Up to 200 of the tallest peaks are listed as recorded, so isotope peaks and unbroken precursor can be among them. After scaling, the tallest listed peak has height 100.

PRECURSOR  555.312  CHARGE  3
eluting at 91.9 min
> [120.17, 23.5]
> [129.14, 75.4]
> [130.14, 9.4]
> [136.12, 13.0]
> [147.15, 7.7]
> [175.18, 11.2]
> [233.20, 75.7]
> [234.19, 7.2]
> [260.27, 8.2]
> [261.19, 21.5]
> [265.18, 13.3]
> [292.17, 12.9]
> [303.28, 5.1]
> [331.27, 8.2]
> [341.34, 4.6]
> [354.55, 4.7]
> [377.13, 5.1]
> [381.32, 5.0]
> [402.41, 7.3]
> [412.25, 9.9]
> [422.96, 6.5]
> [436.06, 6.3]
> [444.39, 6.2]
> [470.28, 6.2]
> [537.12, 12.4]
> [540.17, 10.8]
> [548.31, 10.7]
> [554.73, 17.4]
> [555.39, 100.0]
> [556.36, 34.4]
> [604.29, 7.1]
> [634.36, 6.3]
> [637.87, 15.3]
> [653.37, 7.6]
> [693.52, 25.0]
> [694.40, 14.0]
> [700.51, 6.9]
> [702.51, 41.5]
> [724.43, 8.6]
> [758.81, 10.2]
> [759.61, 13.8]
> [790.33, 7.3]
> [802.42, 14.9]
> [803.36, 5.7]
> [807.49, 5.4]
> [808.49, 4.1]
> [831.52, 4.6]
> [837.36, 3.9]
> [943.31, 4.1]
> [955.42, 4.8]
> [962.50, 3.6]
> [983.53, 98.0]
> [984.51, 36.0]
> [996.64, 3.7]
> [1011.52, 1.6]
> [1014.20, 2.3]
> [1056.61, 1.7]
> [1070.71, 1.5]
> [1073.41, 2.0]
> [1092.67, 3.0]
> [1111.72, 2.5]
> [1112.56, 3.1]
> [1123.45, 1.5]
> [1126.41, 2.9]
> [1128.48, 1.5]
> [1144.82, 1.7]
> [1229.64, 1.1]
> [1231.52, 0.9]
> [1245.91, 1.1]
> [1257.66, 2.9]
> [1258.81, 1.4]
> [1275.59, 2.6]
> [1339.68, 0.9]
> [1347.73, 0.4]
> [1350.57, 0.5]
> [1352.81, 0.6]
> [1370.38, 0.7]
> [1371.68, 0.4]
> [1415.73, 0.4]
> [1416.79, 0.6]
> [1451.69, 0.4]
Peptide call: FLEYKPWQQIAIK
Confidence in the match: near certain, 99%
Other candidates: n/a
PTMs: none
Theoretical neutral mass: 1662.9134 Da
Intensity explained: 55%
Backbone bonds with an ion: 11 of 12
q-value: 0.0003
Species: Danio rerio
Precursor neutral mass: 1662.914 Da
Ion assignments:
mz,ion
147.15,y1+ +K
260.27,y2+ +I
331.27,y3+ +A
444.39,y4+ +I
700.51,y6+ +QQ
983.53,y8+ +PW
1111.72,y9+ +K
637.87,y10++ +Y
702.51,y11++ +E
758.81,y12++ +L
261.19,b2+ +FL
341.34,b5++ +EYK
1092.67,b8+ +PWQ
759.61,b12++
129.14,y1-H2O+
1257.66,y10-NH3+
693.52,y11-H2O++
233.20,a2+
653.37,a5+
120.17,F immonium
136.12,Y immonium
984.51,y8+ iso1
1258.81,y10-NH3+ iso1

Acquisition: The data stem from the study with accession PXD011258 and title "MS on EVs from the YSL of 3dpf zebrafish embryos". Species: Danio rerio. Recorded for this sample: material: extracellular vesicles. Proteins were digested with trypsin. Data were collected with HCD fragmentation on LTQ Orbitrap. Expect fragment mass errors of up to 0.5 m/z.